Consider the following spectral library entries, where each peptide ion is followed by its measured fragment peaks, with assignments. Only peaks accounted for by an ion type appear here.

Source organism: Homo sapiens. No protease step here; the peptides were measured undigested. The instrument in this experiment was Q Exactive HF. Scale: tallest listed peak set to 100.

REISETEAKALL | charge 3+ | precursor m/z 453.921
102.055	100	Imm-E
112.087	11	Imm-R-17
132.102	66	y1
286.149	31	b2
371.239	28	a3
382.205	14	b3-17
399.237	28	b3
444.315	11	y4
468.255	39	b4-18
486.264	26	b4
515.352	26	y5
549.282	20	b10-18^2+
558.287	12	b10^2+
587.312	31	a5
615.311	43	b5
698.338	15	b6-18
845.392	13	b7
916.437	12	b8
Probability correct: 99%

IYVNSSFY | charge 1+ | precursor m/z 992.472
72.081	34	Imm-V
86.097	59	Imm-L/I
87.055	10	Imm-N
120.081	48	Imm-F
136.076	69	Imm-Y
182.081	7	y1
202.082	50	internal NS
207.113	15	internal SF-28
214.118	29	internal VN
235.108	19	internal SF
235.144	16	internal YV-28
249.159	79	a2
263.138	23	internal YV
271.103	38	internal NSS-18
277.154	100	b2
283.140	9	internal VNS-18
289.114	10	internal NSS
301.151	13	internal VNS
329.148	22	y2
376.221	12	b3
377.181	15	internal YVN
Probability correct: 95%